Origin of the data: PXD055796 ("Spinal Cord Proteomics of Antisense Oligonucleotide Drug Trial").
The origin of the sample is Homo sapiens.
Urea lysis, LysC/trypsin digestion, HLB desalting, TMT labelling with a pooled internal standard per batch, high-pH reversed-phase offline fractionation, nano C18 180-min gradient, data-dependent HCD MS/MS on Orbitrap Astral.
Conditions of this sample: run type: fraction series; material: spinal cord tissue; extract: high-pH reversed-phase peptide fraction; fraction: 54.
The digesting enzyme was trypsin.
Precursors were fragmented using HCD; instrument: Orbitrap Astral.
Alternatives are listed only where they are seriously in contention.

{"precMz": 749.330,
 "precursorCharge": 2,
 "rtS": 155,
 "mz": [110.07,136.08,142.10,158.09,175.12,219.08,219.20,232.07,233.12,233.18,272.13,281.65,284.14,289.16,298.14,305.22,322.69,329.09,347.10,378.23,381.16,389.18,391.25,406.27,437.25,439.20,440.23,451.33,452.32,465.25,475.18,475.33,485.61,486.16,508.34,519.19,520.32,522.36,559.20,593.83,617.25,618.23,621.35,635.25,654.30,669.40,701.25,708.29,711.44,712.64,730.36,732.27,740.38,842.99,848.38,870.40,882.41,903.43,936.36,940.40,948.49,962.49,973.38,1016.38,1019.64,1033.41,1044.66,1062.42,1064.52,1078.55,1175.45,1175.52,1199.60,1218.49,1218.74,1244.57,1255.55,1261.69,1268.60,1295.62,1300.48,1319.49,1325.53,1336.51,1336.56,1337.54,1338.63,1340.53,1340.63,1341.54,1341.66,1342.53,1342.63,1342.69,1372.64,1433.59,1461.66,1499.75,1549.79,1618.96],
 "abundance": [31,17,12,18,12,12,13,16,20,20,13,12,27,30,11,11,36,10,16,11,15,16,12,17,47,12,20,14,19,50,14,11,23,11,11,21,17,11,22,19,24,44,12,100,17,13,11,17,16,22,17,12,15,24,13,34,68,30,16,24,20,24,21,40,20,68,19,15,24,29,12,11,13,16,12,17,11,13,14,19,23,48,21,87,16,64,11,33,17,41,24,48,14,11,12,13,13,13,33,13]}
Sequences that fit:
#1 [+304.2071]-C[+57.0215]PWDC[+57.0215]GEGGR (prob. 99%)
Mods: a TMTpro tag on the N-terminus, carbamidomethylation on C1 and carbamidomethylation on C5; Chemical formula: C55[13C]7H93N17[15N]2O20S2; Monoisotopic mass: 1496.6461 Da; Explained intensity: 20%; Cleavages seen: 5 of 9
Matched peaks: y1+ +R (175.12), y3+ +GG (289.16), y6+ +C[+57.0215]GE (635.25), y8+ +WD (936.36), y9+ +P (1033.41), y1-NH3+ (158.09), y3-NH3+ (272.13), y6-H2O+ (617.25), y6-NH3+ (618.23), y7-H2O+ (732.27), y9-NH3+ (1016.38), b3-H2O+ (730.36), a1+ (437.25), internal-C[+57.0215]GE (347.10)